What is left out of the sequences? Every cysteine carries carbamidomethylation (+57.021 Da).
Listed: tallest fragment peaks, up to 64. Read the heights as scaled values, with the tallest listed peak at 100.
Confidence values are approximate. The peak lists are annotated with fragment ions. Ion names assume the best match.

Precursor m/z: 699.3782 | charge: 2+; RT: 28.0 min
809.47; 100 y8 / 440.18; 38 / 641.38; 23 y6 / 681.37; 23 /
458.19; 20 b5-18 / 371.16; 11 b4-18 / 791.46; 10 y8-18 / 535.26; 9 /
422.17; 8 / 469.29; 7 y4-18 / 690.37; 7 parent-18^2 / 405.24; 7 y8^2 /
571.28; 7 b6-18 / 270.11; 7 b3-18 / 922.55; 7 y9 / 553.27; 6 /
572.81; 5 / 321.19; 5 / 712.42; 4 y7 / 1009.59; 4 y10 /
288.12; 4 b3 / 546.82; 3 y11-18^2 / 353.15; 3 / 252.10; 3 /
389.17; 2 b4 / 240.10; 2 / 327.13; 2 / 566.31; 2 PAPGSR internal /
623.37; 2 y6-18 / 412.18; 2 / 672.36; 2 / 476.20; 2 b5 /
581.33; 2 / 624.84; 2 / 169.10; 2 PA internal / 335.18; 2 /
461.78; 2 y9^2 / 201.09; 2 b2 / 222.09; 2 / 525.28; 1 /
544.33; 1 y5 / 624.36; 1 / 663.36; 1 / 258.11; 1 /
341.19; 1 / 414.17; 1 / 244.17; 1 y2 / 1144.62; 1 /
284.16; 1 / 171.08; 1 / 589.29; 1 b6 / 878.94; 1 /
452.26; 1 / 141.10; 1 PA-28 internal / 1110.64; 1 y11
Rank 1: [Acetyl]-ASSTSLPAPGSRPK [secure, 99%]
Modified residues: acetylation on the N-terminus; Molecular formula: C59H100N18O21; Theoretical neutral mass: 1396.7310 Da; Mass error: +7.7 ppm; Protein: Toll/interleukin-1 receptor domain-containing adapter protein (TIRAP, P58753); Residues: 2-15; Precursor neutral mass: 1396.742 Da

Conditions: Biological source: Homo sapiens. Cleavage enzyme: trypsin. Fragmentation used: HCD.